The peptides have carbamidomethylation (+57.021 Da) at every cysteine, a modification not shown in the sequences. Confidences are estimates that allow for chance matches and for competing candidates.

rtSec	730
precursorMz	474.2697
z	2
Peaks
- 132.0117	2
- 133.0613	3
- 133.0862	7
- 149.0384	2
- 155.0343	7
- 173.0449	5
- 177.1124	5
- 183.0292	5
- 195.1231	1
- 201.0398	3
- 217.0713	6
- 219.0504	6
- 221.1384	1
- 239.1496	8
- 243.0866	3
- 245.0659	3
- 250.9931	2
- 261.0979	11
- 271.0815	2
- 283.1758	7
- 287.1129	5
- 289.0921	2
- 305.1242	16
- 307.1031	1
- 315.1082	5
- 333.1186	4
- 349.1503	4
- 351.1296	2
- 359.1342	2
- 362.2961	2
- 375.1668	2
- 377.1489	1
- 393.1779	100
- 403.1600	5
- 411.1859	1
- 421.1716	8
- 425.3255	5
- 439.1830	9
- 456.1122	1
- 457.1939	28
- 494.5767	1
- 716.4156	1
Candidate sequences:
- FAKALANVN (prob. 0.90)
Modifications: none
Elemental formula: C43H70N12O12
Mass error: +1.3 ppm
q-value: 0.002
Protein: Large ribosomal subunit protein P1 (RPLP1, P05386)
Precursor neutral mass: 946.525 Da
Order not shown by the fragments: F1-N7
Annotation: y1 133.0613, b7 716.4156

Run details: Organism(s): Homo sapiens. Take into account that no protease digestion was applied to these peptides. Fragmentation: HCD.